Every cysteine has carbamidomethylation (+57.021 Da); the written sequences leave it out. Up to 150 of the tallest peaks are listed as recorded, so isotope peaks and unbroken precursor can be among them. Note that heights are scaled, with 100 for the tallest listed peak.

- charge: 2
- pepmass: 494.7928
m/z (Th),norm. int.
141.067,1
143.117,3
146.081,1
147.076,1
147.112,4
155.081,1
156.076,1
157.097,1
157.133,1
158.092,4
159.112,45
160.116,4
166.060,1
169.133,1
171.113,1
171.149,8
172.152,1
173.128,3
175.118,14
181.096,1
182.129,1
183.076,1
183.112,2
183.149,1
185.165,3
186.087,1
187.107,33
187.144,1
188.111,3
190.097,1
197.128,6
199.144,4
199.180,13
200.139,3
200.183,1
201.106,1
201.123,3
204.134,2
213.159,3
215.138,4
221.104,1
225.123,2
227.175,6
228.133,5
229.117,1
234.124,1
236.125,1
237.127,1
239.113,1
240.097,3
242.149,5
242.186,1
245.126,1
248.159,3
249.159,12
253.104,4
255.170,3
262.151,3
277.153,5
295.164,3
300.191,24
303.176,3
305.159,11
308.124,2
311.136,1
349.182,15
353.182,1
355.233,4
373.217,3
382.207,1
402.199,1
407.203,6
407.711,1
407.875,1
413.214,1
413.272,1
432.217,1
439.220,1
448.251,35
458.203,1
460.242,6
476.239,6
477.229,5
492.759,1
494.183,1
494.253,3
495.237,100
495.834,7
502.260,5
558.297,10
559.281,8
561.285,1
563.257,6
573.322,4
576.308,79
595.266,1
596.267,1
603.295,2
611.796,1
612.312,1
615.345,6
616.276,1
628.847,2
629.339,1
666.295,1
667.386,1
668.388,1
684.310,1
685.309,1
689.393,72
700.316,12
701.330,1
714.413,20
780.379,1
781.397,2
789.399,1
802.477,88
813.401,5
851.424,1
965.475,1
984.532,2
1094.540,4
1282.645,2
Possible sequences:
- SVLLQVSSR (prob. 0.99)
Elemental formula: C42H77N13O14
Precursor error: -0.2 ppm
Intensity explained: 58%
Bond coverage: 7 of 8
Neutral mass: 987.571 Da
Stretches of unproven order: S1-V2
Annotated peaks: 802.477 = y7, 576.308 = y5, 689.393 = y6, 159.112 = a2, 448.251 = y4, 187.107 = b2, 300.191 = b3, 349.182 = y3, 175.118 = y1, 199.180 = int LL-CO, 558.297 = y5-H2O, 559.281 = y5-NH3, 227.175 = int LL, 242.149 = int LQ, 228.133 = int QV, 158.092 = y1-NH3, 160.116 = a2 iso1, 355.233 = int LLQ, 185.165 = int VL-CO, 188.111 = b2 iso1, 262.151 = y2, 213.159 = int VL, 200.139 = int QV-CO, 245.126 = y2-NH3, 413.272 = b4, 200.183 = int LL-CO iso1, 402.199 = int QVSS

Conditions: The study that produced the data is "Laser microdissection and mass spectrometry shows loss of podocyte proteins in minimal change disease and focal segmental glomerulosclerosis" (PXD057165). Taxonomy: Homo sapiens. Observational proteomic study comparing podocyte proteins in laser-microdissected glomeruli from kidney biopsies of adults with minimal change disease and primary focal segmental glomerulosclerosis against membranous nephropathy (proteinuric control) and time-zero kidney transplant biopsies (nonproteinuric control). Each case was processed and analysed separately by label-free LC-MS/MS. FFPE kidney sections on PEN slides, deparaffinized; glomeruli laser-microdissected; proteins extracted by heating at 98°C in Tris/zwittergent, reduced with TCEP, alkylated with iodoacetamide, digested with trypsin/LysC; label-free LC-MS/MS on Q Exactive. Sample conditions: material: kidney glomeruli (laser-microdissected, FFPE biopsy); clinical group: control (time zero kidney transplant). The proteins had been digested by trypsin. Tandem mass spectra were obtained on Q Exactive.